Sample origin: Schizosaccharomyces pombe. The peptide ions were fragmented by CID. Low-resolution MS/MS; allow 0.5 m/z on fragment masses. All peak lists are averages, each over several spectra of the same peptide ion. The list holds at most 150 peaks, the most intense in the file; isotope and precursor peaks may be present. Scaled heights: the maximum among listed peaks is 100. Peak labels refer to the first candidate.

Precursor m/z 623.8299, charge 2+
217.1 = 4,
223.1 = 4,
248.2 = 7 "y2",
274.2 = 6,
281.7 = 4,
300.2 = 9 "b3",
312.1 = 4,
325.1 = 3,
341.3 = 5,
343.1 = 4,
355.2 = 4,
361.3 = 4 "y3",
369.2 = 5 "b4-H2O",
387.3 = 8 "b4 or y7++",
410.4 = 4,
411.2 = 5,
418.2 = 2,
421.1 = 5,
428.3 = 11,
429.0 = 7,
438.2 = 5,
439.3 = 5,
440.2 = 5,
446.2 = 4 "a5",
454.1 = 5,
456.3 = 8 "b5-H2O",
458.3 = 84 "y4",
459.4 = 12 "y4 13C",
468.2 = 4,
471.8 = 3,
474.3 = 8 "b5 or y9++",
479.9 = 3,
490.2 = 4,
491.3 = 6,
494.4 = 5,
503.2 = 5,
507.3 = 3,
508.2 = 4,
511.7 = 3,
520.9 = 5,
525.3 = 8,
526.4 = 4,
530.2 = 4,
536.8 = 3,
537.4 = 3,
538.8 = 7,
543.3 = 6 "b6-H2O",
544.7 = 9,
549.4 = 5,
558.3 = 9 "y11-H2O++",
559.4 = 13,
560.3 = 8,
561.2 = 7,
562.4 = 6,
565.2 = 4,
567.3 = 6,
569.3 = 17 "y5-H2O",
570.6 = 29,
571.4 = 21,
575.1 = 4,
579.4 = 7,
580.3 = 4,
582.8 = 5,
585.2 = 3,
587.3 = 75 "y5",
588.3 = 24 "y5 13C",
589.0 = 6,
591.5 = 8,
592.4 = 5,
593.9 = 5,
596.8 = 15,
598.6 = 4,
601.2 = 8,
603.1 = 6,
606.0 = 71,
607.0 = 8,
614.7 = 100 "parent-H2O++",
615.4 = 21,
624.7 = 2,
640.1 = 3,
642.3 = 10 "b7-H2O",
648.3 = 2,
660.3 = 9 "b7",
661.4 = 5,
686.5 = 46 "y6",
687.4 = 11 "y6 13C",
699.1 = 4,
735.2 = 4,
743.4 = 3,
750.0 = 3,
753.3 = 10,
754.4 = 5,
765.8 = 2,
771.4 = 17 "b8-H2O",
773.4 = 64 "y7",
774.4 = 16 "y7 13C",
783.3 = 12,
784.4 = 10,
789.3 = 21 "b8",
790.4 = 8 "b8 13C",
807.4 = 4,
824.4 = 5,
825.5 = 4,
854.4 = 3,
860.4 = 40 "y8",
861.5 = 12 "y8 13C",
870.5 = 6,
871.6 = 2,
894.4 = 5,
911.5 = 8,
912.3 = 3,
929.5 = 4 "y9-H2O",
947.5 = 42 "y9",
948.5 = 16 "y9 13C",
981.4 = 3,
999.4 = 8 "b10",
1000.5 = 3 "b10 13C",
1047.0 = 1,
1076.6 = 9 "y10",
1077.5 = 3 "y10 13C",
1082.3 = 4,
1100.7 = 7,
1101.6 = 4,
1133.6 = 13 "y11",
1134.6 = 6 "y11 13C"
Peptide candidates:
1. IGESSSVEPITK	0.99
Chemical formula: C53H91N13O21
Bonds covered: 10 of 11
From protein: Endoplasmic reticulum transmembrane helix translocase (cta4, O14072)
Position in protein: 103-114
Order not shown by the fragments: T11-K12